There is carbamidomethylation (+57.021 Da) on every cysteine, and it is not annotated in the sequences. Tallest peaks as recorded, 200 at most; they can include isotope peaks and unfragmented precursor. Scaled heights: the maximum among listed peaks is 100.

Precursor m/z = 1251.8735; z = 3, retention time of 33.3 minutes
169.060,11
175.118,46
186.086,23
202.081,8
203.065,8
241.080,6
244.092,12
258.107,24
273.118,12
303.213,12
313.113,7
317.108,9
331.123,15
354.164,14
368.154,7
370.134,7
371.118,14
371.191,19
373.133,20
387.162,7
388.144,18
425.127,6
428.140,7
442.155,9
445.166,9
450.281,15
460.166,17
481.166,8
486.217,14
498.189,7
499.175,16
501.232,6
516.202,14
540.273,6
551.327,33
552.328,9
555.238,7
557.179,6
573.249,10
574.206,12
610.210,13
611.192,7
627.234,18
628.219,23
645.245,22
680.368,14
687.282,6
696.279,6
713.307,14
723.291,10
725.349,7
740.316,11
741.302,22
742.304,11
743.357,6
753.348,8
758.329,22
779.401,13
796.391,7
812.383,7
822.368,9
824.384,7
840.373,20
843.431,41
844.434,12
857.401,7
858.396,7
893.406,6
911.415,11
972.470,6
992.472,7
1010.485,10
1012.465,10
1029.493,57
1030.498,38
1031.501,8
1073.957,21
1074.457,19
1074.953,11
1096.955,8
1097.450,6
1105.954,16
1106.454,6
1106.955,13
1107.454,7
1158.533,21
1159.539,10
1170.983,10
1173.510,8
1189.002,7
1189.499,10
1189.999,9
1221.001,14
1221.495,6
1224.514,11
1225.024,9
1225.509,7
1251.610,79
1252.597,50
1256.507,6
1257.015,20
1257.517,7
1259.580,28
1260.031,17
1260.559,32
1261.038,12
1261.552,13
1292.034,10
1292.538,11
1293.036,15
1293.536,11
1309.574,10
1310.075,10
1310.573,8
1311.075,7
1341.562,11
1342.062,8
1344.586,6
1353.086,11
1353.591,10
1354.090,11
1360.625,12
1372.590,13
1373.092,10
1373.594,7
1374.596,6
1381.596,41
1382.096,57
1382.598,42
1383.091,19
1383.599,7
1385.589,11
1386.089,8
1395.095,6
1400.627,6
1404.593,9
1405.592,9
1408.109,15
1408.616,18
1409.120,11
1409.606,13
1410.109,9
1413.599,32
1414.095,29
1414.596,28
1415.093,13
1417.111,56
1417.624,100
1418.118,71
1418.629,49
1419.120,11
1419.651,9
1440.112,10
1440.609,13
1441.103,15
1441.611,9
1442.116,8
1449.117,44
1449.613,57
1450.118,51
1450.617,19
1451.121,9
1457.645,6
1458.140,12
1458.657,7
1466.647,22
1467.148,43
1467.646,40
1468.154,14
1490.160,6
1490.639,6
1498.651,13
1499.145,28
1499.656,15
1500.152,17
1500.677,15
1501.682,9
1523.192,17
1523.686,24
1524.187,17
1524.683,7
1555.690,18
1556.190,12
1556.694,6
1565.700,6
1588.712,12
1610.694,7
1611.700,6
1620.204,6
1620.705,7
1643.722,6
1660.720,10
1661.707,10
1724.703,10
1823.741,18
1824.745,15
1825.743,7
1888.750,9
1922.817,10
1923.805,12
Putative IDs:
  ANSDQELVAGSVAATEHSVM[Dioxidation]CM[Oxidation]GTTEGEYETFKR	strong
Formula: C153H241N43O61S3 | Calculated mass: 3752.6240 Da | Intensity explained: 70% | Bond coverage: 25 of 33 | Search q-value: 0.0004 | Protein: Nicotinamide phosphoribosyltransferase (Fjoh_0745, A5FLZ1) | Location: 224-257 | Organism: Flavobacterium johnsoniae | Neutral mass: 3752.599 Da | Order taken from the database: A1-N2, G10-S11, T15-E16, H17-M20, C21-G23
Peak identities: 169.06 b(2)-NH3 | 175.12 y(1) | 186.09 b(2) | 202.08 NS internal | 203.07 SD internal | 244.09 DQ internal | 258.11 QE internal | 273.12 b(3) | 303.21 y(2) | 313.11 SDQ-H2O internal | 317.11 NSD internal | 331.12 SDQ internal | 368.15 TEH internal | 370.13 b(4)-H2O | 371.12 b(4)-NH3 | 371.19 QEL internal | 373.13 DQE internal | 388.14 b(4) | 445.17 NSDQ internal | 450.28 y(3) | 460.17 SDQE internal | 486.22 DQEL internal | 498.19 b(5)-H2O | 499.18 b(5)-NH3 | 516.20 b(5) | 551.33 y(4) | 552.33 y(4) isotope | 627.23 b(6)-H2O | 628.22 b(6)-NH3 | 645.25 b(6) | 680.37 y(5) | 740.32 b(7)-H2O | 741.30 b(7)-NH3 | 742.30 b(7)-NH3 isotope | 758.33 b(7) | 840.37 b(8)-NH3 | 843.43 y(6) | 844.43 y(6) isotope | 857.40 b(8) | 972.47 y(7) | 1012.47 y(8)-NH3 | 1029.49 y(8) | 1030.50 y(8) isotope | 1031.50 y(8) 2nd isotope | 1073.96 y(18)-CH4SO^2+ | 1074.46 y(18)-CH4SO^2+ isotope | 1074.95 y(18)-CH4SO^2+ 2nd isotope | 1096.96 y(18)-H2O^2+ | 1097.45 y(18)-H2O^2+ isotope | 1105.95 y(18)^2+ | 1106.45 y(18)^2+ isotope | 1106.96 y(18)^2+ 2nd isotope | 1107.45 y(18)^2+ 3rd isotope | 1158.53 y(9) | 1159.54 y(9) isotope | 1189.00 y(20)-CH4SO^2+ | 1189.50 y(20)-CH4SO^2+ isotope | 1190.00 y(20)-CH4SO^2+ 2nd isotope | 1221.00 y(20)^2+ | 1221.50 y(20)^2+ isotope | 1224.51 y(21)-CH4SO^2+ | 1225.02 y(21)-CH4SO^2+ isotope | 1256.51 y(21)^2+ | 1259.58 y(10) | 1260.03 y(22)-CH4SO^2+ | 1292.03 y(22)^2+ | 1292.54 y(22)^2+ isotope | 1293.04 y(22)^2+ 2nd isotope | 1293.54 y(22)^2+ 3rd isotope | 1309.57 y(23)-CH4SO^2+ | 1310.08 y(23)-CH4SO^2+ isotope | 1310.57 y(23)-CH4SO^2+ 2nd isotope | 1311.08 y(23)-CH4SO^2+ 3rd isotope | 1341.56 y(23)^2+ | 1342.06 y(23)^2+ isotope | 1360.63 y(11) | 1381.60 y(25)-CH4SO^2+ | 1382.10 y(25)-CH4SO^2+ isotope | 1382.60 y(25)-CH4SO^2+ 2nd isotope | 1383.09 y(25)-CH4SO^2+ 3rd isotope | 1400.63 y(12)-NH3 | 1404.59 y(25)-H2O^2+ | 1413.60 y(25)^2+ | 1414.10 y(25)^2+ isotope | 1414.60 y(25)^2+ 2nd isotope | 1415.09 y(25)^2+ 3rd isotope | 1417.11 y(26)-CH4SO^2+ | 1417.62 y(26)-CH4SO^2+ isotope | 1418.12 y(26)-CH4SO^2+ 2nd isotope | 1418.63 y(26)-CH4SO^2+ 3rd isotope | 1440.11 y(26)-H2O^2+ | 1440.61 y(26)-H2O^2+ isotope | 1441.10 y(26)-H2O^2+ 2nd isotope | 1441.61 y(26)-H2O^2+ 3rd isotope | 1449.12 y(26)^2+ | 1449.61 y(26)^2+ isotope | 1450.12 y(26)^2+ 2nd isotope | 1450.62 y(26)^2+ 3rd isotope | 1466.65 y(27)-CH4SO^2+ | 1467.15 y(27)-CH4SO^2+ isotope | 1467.65 y(27)-CH4SO^2+ 2nd isotope | 1468.15 y(27)-CH4SO^2+ 3rd isotope | 1498.65 y(27)^2+ | 1499.15 y(27)^2+ isotope | 1499.66 y(27)^2+ 2nd isotope | 1500.15 y(27)^2+ 3rd isotope | 1610.69 y(29)-H2O^2+ | 1660.72 y(14)-CH4SO | 1724.70 y(14) | 1823.74 y(15)-CH4SO | 1824.75 y(15)-CH4SO isotope | 1825.74 y(15)-CH4SO 2nd isotope | 1922.82 y(16)-CH4SO | 1923.81 y(16)-CH4SO isotope

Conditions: The sample analysed here came from Flavobacterium johnsoniae UW101. Conditions of this sample: strain: UW101; material: soluble fraction; extract: SDS-PAGE gel bands, trypsin digest. Protein digestion was performed with trypsin. The spectra were recorded on Orbitrap Fusion Lumos.